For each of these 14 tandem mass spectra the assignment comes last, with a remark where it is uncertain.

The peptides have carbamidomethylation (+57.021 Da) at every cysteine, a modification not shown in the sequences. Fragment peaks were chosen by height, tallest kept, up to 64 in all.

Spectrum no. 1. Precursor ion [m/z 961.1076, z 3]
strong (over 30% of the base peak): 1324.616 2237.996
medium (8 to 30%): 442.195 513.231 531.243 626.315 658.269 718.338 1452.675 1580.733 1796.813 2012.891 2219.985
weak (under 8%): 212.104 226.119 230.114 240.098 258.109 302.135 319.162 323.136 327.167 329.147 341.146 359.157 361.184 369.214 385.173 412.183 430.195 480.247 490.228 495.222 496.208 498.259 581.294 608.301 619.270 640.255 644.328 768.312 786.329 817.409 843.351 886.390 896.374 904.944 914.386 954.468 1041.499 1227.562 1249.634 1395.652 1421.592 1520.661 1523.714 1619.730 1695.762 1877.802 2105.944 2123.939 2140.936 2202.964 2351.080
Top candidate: TAEQTIPQTDTDGAGAPGESHVVEEARD
Certainty: firm
Also possible: nothing close
Mass error: +0.0 ppm; Species: Streptomyces rimosus; Measured neutral mass: 2880.301 Da; Order taken from the database: T1-E3, T9-D10, G18-E19, A26-D28
Fragment assignments: 361.184 (y3) | 490.228 (y4) | 619.270 (y5) | 718.338 (y6) | 817.409 (y7) | 954.468 (y8) | 1041.499 (y9) | 1227.562 (y11) | 1324.616 (y12) | 1395.652 (y13) | 1452.675 (y14) | 1523.714 (y15) | 1580.733 (y16) | 1695.762 (y17) | 1796.813 (y18) | 2012.891 (y20) | 2140.936 (y21) | 2237.996 (y22) | 2351.080 (y23) | 302.135 (b3) | 430.195 (b4) | 531.243 (b5) | 644.328 (b6) | 2219.985 (y22-H2O) | 412.183 (b4-H2O) | 513.231 (b5-H2O) | 626.315 (b6-H2O) | 212.104 (int(QT-H2O)) | 226.119 (int(PQ)) | 230.114 (int(QT)) | 240.098 (int(EQ-H2O)) | 258.109 (int(EQ)) | 327.167 (int(PQT)) | 329.147 (int(AEQ)) | 341.146 (int(EQT-H2O)) | 359.157 (int(EQT)) | 442.195 (int(PQTD)) | 658.269 (int(PQTDTD))

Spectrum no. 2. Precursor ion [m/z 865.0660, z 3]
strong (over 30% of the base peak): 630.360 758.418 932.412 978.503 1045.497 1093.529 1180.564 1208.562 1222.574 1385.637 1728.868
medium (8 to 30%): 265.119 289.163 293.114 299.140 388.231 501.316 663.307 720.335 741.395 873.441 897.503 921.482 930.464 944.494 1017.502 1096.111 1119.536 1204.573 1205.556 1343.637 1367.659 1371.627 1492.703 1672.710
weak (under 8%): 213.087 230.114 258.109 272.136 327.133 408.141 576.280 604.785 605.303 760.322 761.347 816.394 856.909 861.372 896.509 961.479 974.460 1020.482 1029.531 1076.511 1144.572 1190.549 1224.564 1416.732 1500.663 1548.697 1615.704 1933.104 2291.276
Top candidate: ATFERDPDLYYEDGYQELVNR
Certainty: firm
Also possible: nothing close
Mass error: -0.3 ppm; Species: Streptomyces rimosus; Measured neutral mass: 2592.176 Da; Order taken from the database: A1-R5, P7-D8, N20-R21
Fragment assignments: 289.163 (y2) | 388.231 (y3) | 501.316 (y4) | 630.360 (y5) | 758.418 (y6) | 921.482 (y7) | 978.503 (y8) | 1093.529 (y9) | 1222.574 (y10) | 1385.637 (y11) | 1548.697 (y12) | 605.303 (b5) | 720.335 (b6) | 932.412 (b8) | 1045.497 (b9) | 1208.562 (b10) | 604.785 (b10^2) | 1371.627 (b11) | 1500.663 (b12) | 1615.704 (b13) | 1672.710 (b14) | 272.136 (y2-NH3) | 741.395 (y6-NH3) | 961.479 (y8-NH3) | 1076.511 (y9-NH3) | 1204.573 (y10-H2O) | 1205.556 (y10-NH3) | 1190.549 (b10-H2O) | 1017.502 (a9) | 1180.564 (a10) | 1343.637 (a11) | 213.087 (int(DP)) | 230.114 (int(QE-CO)) | 258.109 (int(QE)) | 265.119 (int(YE-CO)) | 293.114 (int(YE)) | 299.140 (int(YY-CO)) | 327.133 (int(YY)) | 408.141 (int(YED))

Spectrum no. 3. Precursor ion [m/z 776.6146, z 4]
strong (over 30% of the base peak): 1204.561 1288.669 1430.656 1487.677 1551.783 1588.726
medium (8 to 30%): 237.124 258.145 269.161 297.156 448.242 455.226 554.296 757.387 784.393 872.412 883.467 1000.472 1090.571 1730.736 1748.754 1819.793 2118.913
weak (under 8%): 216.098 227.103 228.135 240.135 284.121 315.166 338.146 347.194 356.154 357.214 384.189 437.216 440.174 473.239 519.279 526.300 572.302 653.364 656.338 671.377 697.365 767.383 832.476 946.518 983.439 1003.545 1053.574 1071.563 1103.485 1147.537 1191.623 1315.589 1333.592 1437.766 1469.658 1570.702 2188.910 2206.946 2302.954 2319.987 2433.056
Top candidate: GGTVSAVVLNSGGANACTGPEGFQDTHATAEK
Certainty: firm
Also possible: nothing close
Mass error: -0.6 ppm; Species: Streptomyces rimosus; Measured neutral mass: 3102.429 Da; Order taken from the database: G1-T3, S5-A6, G12-N15, A30-K32
Fragment assignments: 347.194 (y3) | 448.242 (y4) | 519.279 (y5) | 656.338 (y6) | 757.387 (y7) | 872.412 (y8) | 1000.472 (y9) | 1147.537 (y10) | 1204.561 (y11) | 1333.592 (y12) | 1430.656 (y13) | 1487.677 (y14) | 1588.726 (y15) | 1748.754 (y16) | 1819.793 (y17) | 2118.913 (y21) | 1103.485 (y22^2) | 2319.987 (y23) | 2433.056 (y24) | 216.098 (b3) | 315.166 (b4) | 473.239 (b6) | 572.302 (b7) | 671.377 (b8) | 258.145 (y2-H2O) | 983.439 (y9-NH3) | 1315.589 (y12-H2O) | 1469.658 (y14-H2O) | 1570.702 (y15-H2O) | 1730.736 (y16-H2O) | 2188.910 (y22-NH3) | 2302.954 (y23-NH3) | 297.156 (b4-H2O) | 384.189 (b5-H2O) | 455.226 (b6-H2O) | 554.296 (b7-H2O) | 653.364 (b8-H2O) | 227.103 (int(PE)) | 228.135 (int(LN)) | 357.214 (int(VSAV))

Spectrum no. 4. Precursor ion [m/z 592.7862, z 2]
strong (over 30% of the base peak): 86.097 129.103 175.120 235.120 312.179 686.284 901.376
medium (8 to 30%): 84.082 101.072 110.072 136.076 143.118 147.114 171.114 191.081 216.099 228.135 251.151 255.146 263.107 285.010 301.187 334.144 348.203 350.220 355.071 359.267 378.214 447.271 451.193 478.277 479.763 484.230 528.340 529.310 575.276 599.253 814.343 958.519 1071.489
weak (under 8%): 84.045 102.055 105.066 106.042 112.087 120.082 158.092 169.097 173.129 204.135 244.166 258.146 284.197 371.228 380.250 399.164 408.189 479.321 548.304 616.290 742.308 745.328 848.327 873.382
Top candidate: LGLSQSDGDHR
Certainty: firm
Also possible: nothing close
Mass error: -0.3 ppm; Species: Streptomyces rimosus; Measured neutral mass: 1183.558 Da; Order taken from the database: G8-D9
Fragment assignments: 175.120 (y1) | 312.179 (y2) | 484.230 (y4) | 599.253 (y5) | 686.284 (y6) | 814.343 (y7) | 901.376 (y8) | 451.193 (y8^2) | 1071.489 (y10) | 171.114 (b2) | 284.197 (b3) | 371.228 (b4) | 873.382 (b9) | 158.092 (y1-NH3) | 399.164 (y7-NH3^2) | 143.118 (a2) | 216.099 (int(SQ)) | 258.146 (int(GLS)) | 84.045 (imm. Q-NH3) | 86.097 (imm. L/I) | 101.072 (imm. Q) | 110.072 (imm. H) | 112.087 (imm. R-NH3)

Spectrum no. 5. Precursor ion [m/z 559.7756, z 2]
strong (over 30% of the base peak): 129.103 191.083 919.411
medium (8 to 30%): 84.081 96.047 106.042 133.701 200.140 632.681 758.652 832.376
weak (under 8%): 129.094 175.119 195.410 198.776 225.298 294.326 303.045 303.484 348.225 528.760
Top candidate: AKSEADAAAER
Certainty: good
Also possible: nothing close
Mass error: +0.3 ppm; Species: Streptomyces rimosus; Measured neutral mass: 1117.537 Da; Order taken from the database: A1-K2, E4-E10
Fragment assignments: 175.119 (y1) | 832.376 (y8) | 919.411 (y9) | 200.140 (b2) | 84.081 (imm. K-NH3)

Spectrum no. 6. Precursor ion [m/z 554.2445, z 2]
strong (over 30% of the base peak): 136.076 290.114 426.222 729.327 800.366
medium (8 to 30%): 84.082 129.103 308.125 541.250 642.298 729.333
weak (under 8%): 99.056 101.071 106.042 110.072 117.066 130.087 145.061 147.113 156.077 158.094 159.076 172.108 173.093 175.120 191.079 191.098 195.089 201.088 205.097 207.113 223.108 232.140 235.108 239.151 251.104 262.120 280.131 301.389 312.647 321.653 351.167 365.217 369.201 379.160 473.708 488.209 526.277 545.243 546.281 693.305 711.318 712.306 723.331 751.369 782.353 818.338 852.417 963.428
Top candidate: GSYASTDGHGR
Certainty: firm
Also possible: nothing close
Mass error: +0.3 ppm; Species: Streptomyces rimosus; Measured neutral mass: 1106.474 Da; Order taken from the database: G1-S2
Fragment assignments: 175.120 (y1) | 232.140 (y2) | 369.201 (y3) | 426.222 (y4) | 541.250 (y5) | 642.298 (y6) | 321.653 (y6^2) | 729.327 (y7) | 800.366 (y8) | 963.428 (y9) | 145.061 (b2) | 308.125 (b3) | 379.160 (b4) | 158.094 (y1-NH3) | 262.120 (y5-H2O^2) | 312.647 (y6-H2O^2) | 711.318 (y7-H2O) | 712.306 (y7-NH3) | 782.353 (y8-H2O) | 473.708 (y9-NH3^2) | 290.114 (b3-H2O) | 117.066 (a2) | 280.131 (a3) | 351.167 (a4) | 545.243 (prec-H2O^2) | 159.076 (int(AS)) | 195.089 (int(GH)) | 207.113 (int(YA-CO)) | 223.108 (int(SY-CO)) | 235.108 (int(YA)) | 251.104 (int(SY)) | 110.072 (imm. H) | 136.076 (imm. Y)

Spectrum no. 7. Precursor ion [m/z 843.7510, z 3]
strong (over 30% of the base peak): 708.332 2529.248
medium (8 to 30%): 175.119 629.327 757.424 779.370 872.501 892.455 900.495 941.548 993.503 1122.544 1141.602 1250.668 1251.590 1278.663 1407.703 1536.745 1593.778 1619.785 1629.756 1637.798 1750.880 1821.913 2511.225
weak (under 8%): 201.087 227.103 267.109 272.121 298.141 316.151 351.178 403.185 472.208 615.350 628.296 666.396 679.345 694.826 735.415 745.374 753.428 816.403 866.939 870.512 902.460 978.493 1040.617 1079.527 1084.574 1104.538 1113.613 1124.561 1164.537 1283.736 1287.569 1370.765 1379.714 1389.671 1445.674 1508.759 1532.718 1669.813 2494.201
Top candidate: RPAEVLSFPSGHEETLAPASYDR
Certainty: firm
Also possible: nothing close
Mass error: +0.6 ppm; Species: Streptomyces rimosus; Measured neutral mass: 2528.231 Da; Order taken from the database: R1-L6, P9-S10, P18-D22
Fragment assignments: 175.119 (y1) | 708.332 (y6) | 779.370 (y7) | 892.455 (y8) | 993.503 (y9) | 1122.544 (y10) | 1251.590 (y11) | 694.826 (y12^2) | 1445.674 (y13) | 1629.756 (y15) | 666.396 (b6) | 753.428 (b7) | 900.495 (b8) | 1084.574 (b10) | 1141.602 (b11) | 1278.663 (b12) | 1407.703 (b13) | 1536.745 (b14) | 1637.798 (b15) | 1750.880 (b16) | 1821.913 (b17) | 1104.538 (y10-H2O) | 735.415 (b7-H2O) | 1619.785 (b15-H2O) | 866.939 (b16-H2O^2) | 902.460 (b17-H2O^2) | 872.501 (a8) | 1113.613 (a11) | 1250.668 (a12) | 1379.714 (a13) | 1508.759 (a14) | 2529.248 (prec) | 201.087 (int(AE)) | 267.109 (int(HE)) | 298.141 (int(PAE))

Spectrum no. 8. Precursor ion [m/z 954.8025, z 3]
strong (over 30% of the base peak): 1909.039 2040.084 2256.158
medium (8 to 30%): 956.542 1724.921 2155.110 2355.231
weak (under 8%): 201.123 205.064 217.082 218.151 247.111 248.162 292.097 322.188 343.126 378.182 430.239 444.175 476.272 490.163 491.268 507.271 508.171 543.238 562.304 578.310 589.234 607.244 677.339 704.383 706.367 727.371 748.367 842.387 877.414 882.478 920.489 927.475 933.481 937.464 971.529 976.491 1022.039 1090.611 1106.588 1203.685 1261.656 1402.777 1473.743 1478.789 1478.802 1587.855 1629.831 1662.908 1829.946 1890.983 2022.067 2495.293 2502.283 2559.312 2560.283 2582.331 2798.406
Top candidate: SESGM[Oxidation]VTDPITVRPDATLVEADALCAK
Certainty: firm
Also possible: nothing close
Mass error: +2.4 ppm; Species: Streptomyces rimosus; Measured neutral mass: 2861.386 Da; Order taken from the database: S1-E2, P9-I10, T11-V12, P14-D15, A16-L18, A26-K27
Fragment assignments: 218.151 (y2) | 378.182 (y3) | 491.268 (y4) | 562.304 (y5) | 677.339 (y6) | 748.367 (y7) | 877.414 (y8) | 976.491 (y9) | 1261.656 (y12) | 1473.743 (y14) | 1629.831 (y15) | 1829.946 (y17) | 2040.084 (y19) | 2155.110 (y20) | 2256.158 (y21) | 2355.231 (y22) | 2502.283 (y23) | 2559.312 (y24) | 217.082 (b2) | 508.171 (b5) | 607.244 (b6) | 201.123 (y2-NH3) | 2022.067 (y19-H2O) | 2495.293 (y24-CH4SO) | 2582.331 (y25-CH4SO) | 343.126 (b4-H2O) | 444.175 (b5-CH4SO) | 490.163 (b5-H2O) | 589.234 (b6-H2O) | 205.064 (int(GM[Oxidation])) | 247.111 (int(M[Oxidation]V)) | 292.097 (int(SGM[Oxidation]))

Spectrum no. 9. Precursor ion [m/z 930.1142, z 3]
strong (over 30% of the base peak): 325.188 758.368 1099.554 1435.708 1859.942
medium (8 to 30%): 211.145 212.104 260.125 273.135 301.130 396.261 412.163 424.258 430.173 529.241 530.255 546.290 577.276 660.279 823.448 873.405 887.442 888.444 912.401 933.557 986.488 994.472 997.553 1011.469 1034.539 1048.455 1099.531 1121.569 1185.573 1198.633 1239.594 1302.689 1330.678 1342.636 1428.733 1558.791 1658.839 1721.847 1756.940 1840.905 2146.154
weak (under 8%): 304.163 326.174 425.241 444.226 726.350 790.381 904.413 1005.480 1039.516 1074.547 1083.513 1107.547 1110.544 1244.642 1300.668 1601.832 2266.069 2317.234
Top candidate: EDLFAAHAALTSDVLSVGSDSATPEER
Certainty: tentative
Also possible: nothing close
Measured neutral mass: 2787.321 Da
Fragment assignments: 304.163 (y2) | 530.255 (y4) | 904.413 (y8) | 1048.455 (y10) | 1039.516 (b10) | 1342.636 (b13) | 994.472 (y20-NH3^2) | 2266.069 (y23-H2O)

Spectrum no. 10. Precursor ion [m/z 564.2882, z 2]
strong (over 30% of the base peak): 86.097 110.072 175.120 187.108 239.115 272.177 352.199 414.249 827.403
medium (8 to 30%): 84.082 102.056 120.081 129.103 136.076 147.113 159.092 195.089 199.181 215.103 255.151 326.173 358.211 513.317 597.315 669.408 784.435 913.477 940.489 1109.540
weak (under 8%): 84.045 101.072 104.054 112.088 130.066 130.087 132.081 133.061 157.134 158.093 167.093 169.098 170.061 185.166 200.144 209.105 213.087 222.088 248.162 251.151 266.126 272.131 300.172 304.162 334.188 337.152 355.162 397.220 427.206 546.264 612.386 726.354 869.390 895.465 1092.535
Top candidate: DVEDGVVPAAR
Certainty: firm
Also possible: nothing close
Mass error: -0.0 ppm; Species: Streptomyces rimosus; Measured neutral mass: 1126.562 Da; Order taken from the database: D1-V2, P8-A10
Fragment assignments: 175.120 (y1) | 414.249 (y4) | 513.317 (y5) | 612.386 (y6) | 669.408 (y7) | 784.435 (y8) | 913.477 (y9) | 215.103 (b2) | 158.093 (y1-NH3) | 397.220 (y4-NH3) | 895.465 (y9-H2O) | 187.108 (a2) | 84.045 (imm. E-H2O) | 102.056 (imm. E) | 112.088 (imm. R-NH3)

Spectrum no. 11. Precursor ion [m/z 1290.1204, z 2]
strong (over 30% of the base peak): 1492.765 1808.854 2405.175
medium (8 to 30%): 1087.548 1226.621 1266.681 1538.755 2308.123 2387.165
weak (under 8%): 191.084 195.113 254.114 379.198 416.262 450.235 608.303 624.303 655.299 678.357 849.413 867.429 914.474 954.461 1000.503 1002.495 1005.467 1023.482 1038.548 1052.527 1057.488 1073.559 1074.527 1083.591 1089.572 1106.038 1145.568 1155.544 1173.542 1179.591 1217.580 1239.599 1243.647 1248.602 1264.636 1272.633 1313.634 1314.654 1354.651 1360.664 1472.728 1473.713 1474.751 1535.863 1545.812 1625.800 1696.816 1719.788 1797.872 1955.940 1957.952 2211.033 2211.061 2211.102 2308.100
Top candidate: SSPPPSAGTTASPGASPGASPGASADAGLR
Certainty: good
Also possible: nothing close
Mass error: +0.1 ppm; Species: Streptomyces rimosus; Measured neutral mass: 2578.226 Da; Order taken from the database: S6-A7, G8-T9, P13-A15, P17-S20, P21-D26, A27-R30
Fragment assignments: 416.262 (y4) | 914.474 (y10) | 1226.621 (y14) | 1313.634 (y15) | 1538.755 (y18) | 1625.800 (y19) | 1696.816 (y20) | 1797.872 (y21) | 1955.940 (y23) | 1057.488 (y25^2) | 2211.061 (y26) | 1106.038 (y26^2) | 2308.123 (y27) | 2405.175 (y28) | 624.303 (b7) | 954.461 (b11) | 1005.467 (y24-NH3^2) | 1145.568 (y27-H2O^2) | 2387.165 (y28-H2O) | 254.114 (b3-H2O) | 1023.482 (b12-H2O) | 1248.602 (b15-H2O) | 195.113 (int(PP)) | 379.198 (int(SPPP)) | 450.235 (int(PPPSA))

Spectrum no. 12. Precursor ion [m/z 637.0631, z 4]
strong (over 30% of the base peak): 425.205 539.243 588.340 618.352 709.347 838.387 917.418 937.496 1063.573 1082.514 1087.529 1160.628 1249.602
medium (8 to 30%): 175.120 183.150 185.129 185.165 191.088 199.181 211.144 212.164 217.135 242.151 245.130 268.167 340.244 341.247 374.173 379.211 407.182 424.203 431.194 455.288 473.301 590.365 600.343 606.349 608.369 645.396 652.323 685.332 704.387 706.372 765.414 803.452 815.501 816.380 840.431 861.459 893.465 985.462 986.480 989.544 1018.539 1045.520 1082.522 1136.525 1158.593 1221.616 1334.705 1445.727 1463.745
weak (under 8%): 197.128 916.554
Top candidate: DANHKPELICALTPFEGLCGFR
Certainty: good
Also possible: nothing close
Mass error: -0.8 ppm; Species: Streptomyces rimosus; Measured neutral mass: 2544.223 Da; Order taken from the database: D1-I9, C10-A11, L12-T13, G20-F21
Fragment assignments: 175.120 (y1) | 379.211 (y3) | 539.243 (y4) | 652.323 (y5) | 709.347 (y6) | 838.387 (y7) | 985.462 (y8) | 1082.514 (y9) | 1018.539 (b9) | 1249.602 (b11) | 1463.745 (b13) | 1445.727 (b13-H2O) | 1221.616 (a11) | 374.173 (int(PFE)) | 431.194 (int(PFEG))

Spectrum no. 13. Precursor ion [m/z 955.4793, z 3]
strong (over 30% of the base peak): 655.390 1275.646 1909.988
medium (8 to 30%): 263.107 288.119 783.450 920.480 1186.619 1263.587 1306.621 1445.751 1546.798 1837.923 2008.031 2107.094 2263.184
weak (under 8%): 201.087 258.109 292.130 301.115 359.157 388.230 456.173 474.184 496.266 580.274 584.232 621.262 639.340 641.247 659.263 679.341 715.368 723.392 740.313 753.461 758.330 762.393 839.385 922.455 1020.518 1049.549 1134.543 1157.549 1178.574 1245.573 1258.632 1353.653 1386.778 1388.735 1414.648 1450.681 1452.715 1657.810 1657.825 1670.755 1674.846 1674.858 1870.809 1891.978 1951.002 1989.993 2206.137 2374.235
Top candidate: TGEADQGVVGLYQTGLPEEHQPGLNVR
Certainty: firm
Also possible: nothing close
Mass error: +2.1 ppm; Species: Streptomyces rimosus; Measured neutral mass: 2863.416 Da; Order taken from the database: T1-E3, P17-E18, E19-H20, P22-L24, N25-R27
Fragment assignments: 388.230 (y3) | 655.390 (y6) | 783.450 (y7) | 1049.549 (y9) | 1275.646 (y11) | 1388.735 (y12) | 1445.751 (y13) | 1546.798 (y14) | 1674.858 (y15) | 1837.923 (y16) | 1951.002 (y17) | 2008.031 (y18) | 2107.094 (y19) | 2263.184 (y21) | 288.119 (b3) | 359.157 (b4) | 474.184 (b5) | 659.263 (b7) | 758.330 (b8) | 1657.825 (y15-NH3) | 2374.235 (y22-NH3) | 456.173 (b5-H2O) | 584.232 (b6-H2O) | 641.247 (b7-H2O) | 839.385 (b9-H2O) | 201.087 (int(EA)) | 258.109 (int(GEA)) | 292.130 (int(YQ)) | 301.115 (int(DQG)) | 621.262 (int(PEEHQ))

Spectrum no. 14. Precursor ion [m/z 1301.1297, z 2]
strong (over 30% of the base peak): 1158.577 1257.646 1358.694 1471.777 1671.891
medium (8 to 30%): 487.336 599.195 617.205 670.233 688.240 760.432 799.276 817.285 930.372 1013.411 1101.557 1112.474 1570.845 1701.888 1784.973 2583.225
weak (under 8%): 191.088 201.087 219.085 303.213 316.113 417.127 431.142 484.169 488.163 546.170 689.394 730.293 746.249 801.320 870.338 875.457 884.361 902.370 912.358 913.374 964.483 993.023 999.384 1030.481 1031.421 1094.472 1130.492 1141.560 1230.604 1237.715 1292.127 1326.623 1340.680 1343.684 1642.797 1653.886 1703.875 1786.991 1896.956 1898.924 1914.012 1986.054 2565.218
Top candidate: EAADDDAEITVLTVGPEDASDALRK
Certainty: firm
Also possible: nothing close
Mass error: -0.2 ppm; Species: Streptomyces rimosus; Measured neutral mass: 2600.245 Da; Order taken from the database: E1-A2, A3-D6, P16-E17, S20-D21, A22-L23, R24-K25
Fragment assignments: 303.213 (y2) | 487.336 (y4) | 689.394 (y6) | 760.432 (y7) | 875.457 (y8) | 1101.557 (y10) | 1158.577 (y11) | 1257.646 (y12) | 1358.694 (y13) | 1471.777 (y14) | 1570.845 (y15) | 1671.891 (y16) | 1784.973 (y17) | 1914.012 (y18) | 201.087 (b2) | 617.205 (b6) | 688.240 (b7) | 817.285 (b8) | 930.372 (b9) | 1031.421 (b10) | 1130.492 (b11) | 1340.680 (y13-H2O) | 1653.886 (y16-H2O) | 484.169 (b5-H2O) | 599.195 (b6-H2O) | 670.233 (b7-H2O) | 799.276 (b8-H2O) | 912.358 (b9-H2O) | 1013.411 (b10-H2O) | 1112.474 (b11-H2O) | 902.370 (a9) | 1292.127 (prec-H2O^2) | 316.113 (int(DAE)) | 417.127 (int(ADDD)) | 431.142 (int(DDAE))

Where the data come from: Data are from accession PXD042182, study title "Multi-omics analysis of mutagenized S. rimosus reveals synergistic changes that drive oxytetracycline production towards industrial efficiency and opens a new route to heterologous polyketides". organism=Streptomyces rimosus subsp. rimosus. enzyme=trypsin. What were the spectra measured on? Q Exactive HF. Peaks come from MaxQuant's processed lists, in which most multiply charged fragments are given as 1+.